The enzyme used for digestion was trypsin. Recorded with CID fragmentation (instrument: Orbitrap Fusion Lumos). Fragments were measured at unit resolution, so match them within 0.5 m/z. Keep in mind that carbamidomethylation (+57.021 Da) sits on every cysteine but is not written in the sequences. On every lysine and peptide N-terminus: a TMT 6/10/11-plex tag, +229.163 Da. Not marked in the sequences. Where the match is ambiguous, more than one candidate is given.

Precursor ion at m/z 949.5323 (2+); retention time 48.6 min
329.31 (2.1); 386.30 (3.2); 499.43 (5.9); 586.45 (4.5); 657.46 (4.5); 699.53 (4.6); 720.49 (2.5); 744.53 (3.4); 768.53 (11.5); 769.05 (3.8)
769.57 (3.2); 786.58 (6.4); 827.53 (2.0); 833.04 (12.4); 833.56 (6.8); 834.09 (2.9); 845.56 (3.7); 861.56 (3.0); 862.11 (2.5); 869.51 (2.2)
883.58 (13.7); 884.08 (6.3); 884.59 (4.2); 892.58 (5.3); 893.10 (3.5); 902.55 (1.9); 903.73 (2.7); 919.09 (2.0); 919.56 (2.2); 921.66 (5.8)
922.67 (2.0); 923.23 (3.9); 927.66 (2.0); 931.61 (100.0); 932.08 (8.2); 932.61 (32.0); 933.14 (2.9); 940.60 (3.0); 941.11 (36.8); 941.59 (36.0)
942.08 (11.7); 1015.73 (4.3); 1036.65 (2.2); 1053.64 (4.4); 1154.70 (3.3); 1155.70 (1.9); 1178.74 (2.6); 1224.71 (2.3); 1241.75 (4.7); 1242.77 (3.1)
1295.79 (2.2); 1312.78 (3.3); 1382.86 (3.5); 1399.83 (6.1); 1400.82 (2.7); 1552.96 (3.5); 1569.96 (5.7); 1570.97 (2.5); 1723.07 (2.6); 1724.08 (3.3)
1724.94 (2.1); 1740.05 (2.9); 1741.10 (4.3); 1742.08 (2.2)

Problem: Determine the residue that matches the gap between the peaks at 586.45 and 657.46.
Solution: Gap: 71.01 | Match: alanine (A) | Residue mass: 71.04

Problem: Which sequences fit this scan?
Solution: VGLSASTGLYKETN
Probability: 0.99

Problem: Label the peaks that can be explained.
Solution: 329.31 (b1) | 386.30 (b2) | 499.43 (b3) | 586.45 (b4) | 657.46 (b5) | 720.49 (y4) | 744.53 (b6) | 768.53 (b11++) | 827.53 (b7-H2O) | 833.04 (b12++) | 845.56 (b7) | 883.58 (y5) | 902.55 (b8) | 940.60 (parent-H2O++) | 1015.73 (b9) | 1036.65 (y7-NH3) | 1053.64 (y7) | 1154.70 (y8) | 1155.70 (y8 isotope) | 1178.74 (b10) | 1224.71 (y9-NH3) | 1241.75 (y9) | 1242.77 (y9 isotope) | 1295.79 (y10-NH3) | 1312.78 (y10) | 1382.86 (y11-NH3) | 1399.83 (y11) | 1400.82 (y11 isotope) | 1552.96 (y13-NH3) | 1569.96 (y13) | 1570.97 (y13 isotope)

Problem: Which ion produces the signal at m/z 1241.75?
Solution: m/z 1241.75 is identified as y9, representing the last 9 residues (STGLYKETN), charge 1+.